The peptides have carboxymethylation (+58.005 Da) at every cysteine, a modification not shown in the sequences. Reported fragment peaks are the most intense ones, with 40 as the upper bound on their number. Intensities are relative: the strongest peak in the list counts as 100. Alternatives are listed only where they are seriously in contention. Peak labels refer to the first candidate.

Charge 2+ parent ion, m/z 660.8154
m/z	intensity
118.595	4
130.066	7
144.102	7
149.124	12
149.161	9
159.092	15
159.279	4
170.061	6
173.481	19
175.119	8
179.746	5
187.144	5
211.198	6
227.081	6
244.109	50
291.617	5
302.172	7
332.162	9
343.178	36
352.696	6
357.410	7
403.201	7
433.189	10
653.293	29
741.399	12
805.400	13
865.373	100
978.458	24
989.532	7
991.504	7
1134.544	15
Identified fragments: 159.09 is immonium W; 175.12 is y1; 244.11 is b2; 343.18 is b3; 433.19 is y7++; 653.29 is y5; 865.37 is y7; 978.46 is y8; 1134.54 is y10
Assignment: WGVLPDGEYER 0.99
Molecular formula: C60H85N15O19
Monoisotopic mass: 1319.6146 Da
Organism: Mytilus edulis
Neutral mass: 1319.616 Da

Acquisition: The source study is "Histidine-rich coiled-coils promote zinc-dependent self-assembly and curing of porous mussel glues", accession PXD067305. Taxon: Mytilus edulis. Proteins were digested with trypsin. Run on Orbitrap Fusion.